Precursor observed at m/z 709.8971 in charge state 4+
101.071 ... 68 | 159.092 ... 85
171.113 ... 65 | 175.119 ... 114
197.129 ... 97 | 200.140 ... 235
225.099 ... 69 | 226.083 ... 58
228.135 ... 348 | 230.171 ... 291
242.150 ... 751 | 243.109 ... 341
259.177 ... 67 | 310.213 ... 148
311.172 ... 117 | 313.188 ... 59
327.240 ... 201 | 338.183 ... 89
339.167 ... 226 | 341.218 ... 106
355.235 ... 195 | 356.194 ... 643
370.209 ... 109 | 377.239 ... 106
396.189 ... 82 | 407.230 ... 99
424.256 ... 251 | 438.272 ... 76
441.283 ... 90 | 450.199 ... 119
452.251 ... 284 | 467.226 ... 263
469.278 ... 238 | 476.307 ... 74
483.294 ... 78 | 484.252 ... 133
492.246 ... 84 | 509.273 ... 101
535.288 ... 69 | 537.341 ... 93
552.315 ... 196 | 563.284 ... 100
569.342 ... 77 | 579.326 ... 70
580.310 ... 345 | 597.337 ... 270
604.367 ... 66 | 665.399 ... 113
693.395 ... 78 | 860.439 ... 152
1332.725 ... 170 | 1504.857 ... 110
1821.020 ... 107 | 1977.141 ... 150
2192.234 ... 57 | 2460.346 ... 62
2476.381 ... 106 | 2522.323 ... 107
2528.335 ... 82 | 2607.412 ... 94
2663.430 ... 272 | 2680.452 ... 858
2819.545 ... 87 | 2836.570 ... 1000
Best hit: (+229.16)-FVQLK(+229.16)NNSDK(+229.16)DQSLGNWR
Est. probability: 90%
Modified residues: a TMT 6/10/11-plex tag on the N-terminus, a TMT 6/10/11-plex tag on K5 and a TMT 6/10/11-plex tag on K10
Chemical formula: C117[13C]12H205N32[15N]3O36
Precursor error: -0.3 ppm
Share of listed intensity explained: 23%
Bond coverage: 8 of 17
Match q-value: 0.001
Measured neutral mass: 2835.559 Da
Interpreted peaks: 175.119 = y1 | 860.439 = y7 | 1332.725 = y9 | 2460.346 = y17 | 377.239 = b1 | 476.307 = b2 | 604.367 = b3 | 1504.857 = b9 | 1977.141 = b11 | 2192.234 = b13 | 2476.381 = b16 | 2836.570 = p | 101.071 = Q immonium | 159.092 = W immonium | 230.171 = tag ion

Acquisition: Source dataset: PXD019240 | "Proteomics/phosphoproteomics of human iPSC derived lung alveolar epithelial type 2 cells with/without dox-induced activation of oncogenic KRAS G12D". The sample was prepared from Homo sapiens. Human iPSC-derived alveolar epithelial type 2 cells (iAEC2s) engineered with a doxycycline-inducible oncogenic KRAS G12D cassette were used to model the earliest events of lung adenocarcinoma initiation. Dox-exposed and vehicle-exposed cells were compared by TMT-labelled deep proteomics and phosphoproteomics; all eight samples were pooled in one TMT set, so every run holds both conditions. Recorded for this sample: strain: iPSC line with NKX2-1 GFP and SFTPC tdTomato reporters; material: iPSC-derived alveolar epithelial type 2 cells; genotype: doxycycline-inducible KRAS G12D in AAVS1; extract: whole proteome; tmt mix: doxycycline vs vehicle. Enzyme: trypsin. Spectrometer: Q Exactive HF-X. Multiply charged fragments may be listed at their singly charged m/z, since the data were charge-deconvoluted.